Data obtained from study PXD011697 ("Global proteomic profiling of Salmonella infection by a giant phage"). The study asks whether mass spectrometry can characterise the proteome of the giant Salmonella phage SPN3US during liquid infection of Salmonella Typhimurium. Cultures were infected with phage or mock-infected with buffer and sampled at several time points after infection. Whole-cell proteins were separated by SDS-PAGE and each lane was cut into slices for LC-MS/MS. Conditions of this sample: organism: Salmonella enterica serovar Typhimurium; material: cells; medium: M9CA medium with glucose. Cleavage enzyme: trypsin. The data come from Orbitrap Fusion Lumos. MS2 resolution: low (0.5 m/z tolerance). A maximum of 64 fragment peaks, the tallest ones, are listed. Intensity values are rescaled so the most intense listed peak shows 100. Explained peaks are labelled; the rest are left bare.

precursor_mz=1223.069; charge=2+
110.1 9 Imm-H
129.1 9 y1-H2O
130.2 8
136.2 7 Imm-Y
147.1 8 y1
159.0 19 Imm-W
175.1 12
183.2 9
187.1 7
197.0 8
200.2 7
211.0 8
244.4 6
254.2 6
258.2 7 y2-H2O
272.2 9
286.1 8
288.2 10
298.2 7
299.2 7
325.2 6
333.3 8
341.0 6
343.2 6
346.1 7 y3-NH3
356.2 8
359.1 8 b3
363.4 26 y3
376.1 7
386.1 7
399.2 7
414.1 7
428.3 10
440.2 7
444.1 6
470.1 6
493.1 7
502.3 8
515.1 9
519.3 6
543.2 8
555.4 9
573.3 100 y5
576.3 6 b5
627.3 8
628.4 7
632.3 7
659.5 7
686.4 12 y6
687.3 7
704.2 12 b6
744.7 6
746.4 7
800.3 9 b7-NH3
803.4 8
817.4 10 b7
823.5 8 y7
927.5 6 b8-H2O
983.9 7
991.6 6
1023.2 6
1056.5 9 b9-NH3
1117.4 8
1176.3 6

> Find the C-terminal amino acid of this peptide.
That is lysine (K).

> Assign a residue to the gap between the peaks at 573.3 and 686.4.
Spacing 113.1 -> leucine or isoleucine (L/I), residue mass 113.1.

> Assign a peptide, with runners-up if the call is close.
GDWC(cam)GQLQQAWYEHIPLSEK
Conf.: confident, 99%

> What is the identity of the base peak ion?
m/z 573.3 is assigned as y5, that is, the last 5 residues (PLSEK), charge 1+.

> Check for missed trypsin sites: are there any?
There are none.

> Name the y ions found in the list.
y1, y3, y5, y6 and y7.

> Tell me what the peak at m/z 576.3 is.
The ion at m/z 576.3 is b5, corresponding to the first 5 residues (GDWCG), charge 1+.